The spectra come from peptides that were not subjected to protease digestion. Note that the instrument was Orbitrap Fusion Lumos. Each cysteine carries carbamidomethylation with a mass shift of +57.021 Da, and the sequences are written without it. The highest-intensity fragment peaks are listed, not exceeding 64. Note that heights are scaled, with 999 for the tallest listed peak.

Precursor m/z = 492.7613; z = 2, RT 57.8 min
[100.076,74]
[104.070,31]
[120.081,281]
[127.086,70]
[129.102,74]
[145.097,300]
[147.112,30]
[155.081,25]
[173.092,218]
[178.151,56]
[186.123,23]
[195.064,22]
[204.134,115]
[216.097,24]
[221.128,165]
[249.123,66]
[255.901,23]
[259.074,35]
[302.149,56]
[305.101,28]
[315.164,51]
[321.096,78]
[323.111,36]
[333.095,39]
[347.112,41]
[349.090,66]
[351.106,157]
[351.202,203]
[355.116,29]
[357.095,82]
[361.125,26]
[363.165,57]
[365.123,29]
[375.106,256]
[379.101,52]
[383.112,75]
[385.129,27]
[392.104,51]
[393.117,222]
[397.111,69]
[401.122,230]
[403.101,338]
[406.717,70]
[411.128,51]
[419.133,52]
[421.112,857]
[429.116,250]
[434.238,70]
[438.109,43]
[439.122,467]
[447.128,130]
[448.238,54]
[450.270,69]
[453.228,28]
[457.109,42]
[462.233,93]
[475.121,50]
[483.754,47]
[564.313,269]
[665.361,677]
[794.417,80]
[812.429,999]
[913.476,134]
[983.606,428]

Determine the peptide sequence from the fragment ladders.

The neutral mass calculated from the precursor m/z 492.7613 and charge 2+ is 983.508 Da.

y series (read from the C-terminus; start 19.018, water plus a proton):
y1 147.112: +128.094 = K
y2 204.134: +57.022 = G
y3 351.202: +147.068 = F
y4 450.270: +99.068 = V
y5 564.313: +114.043 = N
y6 665.361: +101.048 = T
y7 812.429: +147.068 = F
y8 913.476: +101.047 = T
From: last y ion; to: whole peptide (MH+); difference: 71.04 = A

It matches ATFTNVFGK, which is 983.508 Da by calculation.

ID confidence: 99%
Fragment assignments:
120.081  imm F
129.102  y1-H2O
145.097  a2
147.112  y1
155.081  b2-H2O
173.092  b2
186.123  y2-H2O
204.134  y2
216.097  internal TN
221.128  internal TF-CO
249.123  internal TF
302.149  b3-H2O
315.164  internal TNV
351.202  y3
363.165  internal FTN
406.717  y7 2+
448.238  y8-H2O 2+
450.270  y4
462.233  internal FTNV
483.754  prec-H2O 2+
564.313  y5
665.361  y6
794.417  y7-H2O
812.429  y7
913.476  y8